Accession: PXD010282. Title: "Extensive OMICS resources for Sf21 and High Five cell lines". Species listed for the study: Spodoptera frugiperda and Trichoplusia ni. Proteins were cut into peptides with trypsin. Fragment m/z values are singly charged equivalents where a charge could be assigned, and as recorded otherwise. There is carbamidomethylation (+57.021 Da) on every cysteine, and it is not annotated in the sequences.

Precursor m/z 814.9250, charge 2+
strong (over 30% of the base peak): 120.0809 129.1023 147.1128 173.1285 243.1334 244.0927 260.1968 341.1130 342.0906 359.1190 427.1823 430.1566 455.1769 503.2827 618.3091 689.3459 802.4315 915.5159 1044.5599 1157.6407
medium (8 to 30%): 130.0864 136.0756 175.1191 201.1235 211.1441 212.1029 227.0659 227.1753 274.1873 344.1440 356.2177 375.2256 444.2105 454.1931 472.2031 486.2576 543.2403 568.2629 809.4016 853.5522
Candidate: QDDLLELLADQDIK, secure
Mods: none
Chemical formula: C70H117N17O27
Theoretical neutral mass: 1627.8305 Da
Share of listed intensity explained: 78%
Bonds covered: 12 of 13
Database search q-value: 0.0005
Measured neutral mass: 1627.835 Da
Stretches of unproven order: Q1-D2
Ion assignments: 129.10 [y1-H2O] | 130.09 [y1-NH3] | 147.11 [y1] | 227.07 [b2-NH3] | 227.18 [int. LL] | 243.13 [int. LE] | 244.09 [b2] | 260.20 [y2] | 341.11 [b3-H2O] | 342.09 [b3-NH3] | 344.14 [int. DDL] | 356.22 [int. LLE] | 359.12 [b3] | 375.23 [y3] | 430.16 [int. ADQD] | 444.21 [a4] | 454.19 [b4-H2O] | 455.18 [b4-NH3] | 472.20 [b4] | 486.26 [y4-NH3] | 503.28 [y4] | 568.26 [b5-NH3] | 618.31 [y5] | 689.35 [y6] | 802.43 [y7] | 809.40 [b7-H2O] | 915.52 [y8] | 1044.56 [y9] | 1157.64 [y10]